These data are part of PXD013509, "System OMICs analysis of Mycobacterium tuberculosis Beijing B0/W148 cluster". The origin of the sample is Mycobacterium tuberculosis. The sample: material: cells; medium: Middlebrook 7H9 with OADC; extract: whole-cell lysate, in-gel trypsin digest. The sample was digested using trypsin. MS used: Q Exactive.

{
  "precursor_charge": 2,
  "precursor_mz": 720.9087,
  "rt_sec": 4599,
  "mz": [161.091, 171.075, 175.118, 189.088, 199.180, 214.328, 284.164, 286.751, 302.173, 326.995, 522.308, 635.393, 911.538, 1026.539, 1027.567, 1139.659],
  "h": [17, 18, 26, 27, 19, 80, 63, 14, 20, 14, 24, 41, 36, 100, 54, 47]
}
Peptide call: TSLIDYILSLFR (prob. 99%)
Mods: none
Chemical formula: C68H109N15O19
Calculated mass: 1439.8024 Da
Mass error: +0.3 ppm
Explained intensity: 53%
Bond coverage: 6 of 11
Source protein: Isoniazid-induced protein IniB (iniB, P9WJ97)
Protein's organism: Mycobacterium tuberculosis
Peak identities: 175.12 (y1); 522.31 (y4); 635.39 (y5); 911.54 (y7); 1139.66 (y9); 189.09 (b2); 302.17 (b3); 171.08 (b2-H2O); 284.16 (b3-H2O); 161.09 (a2)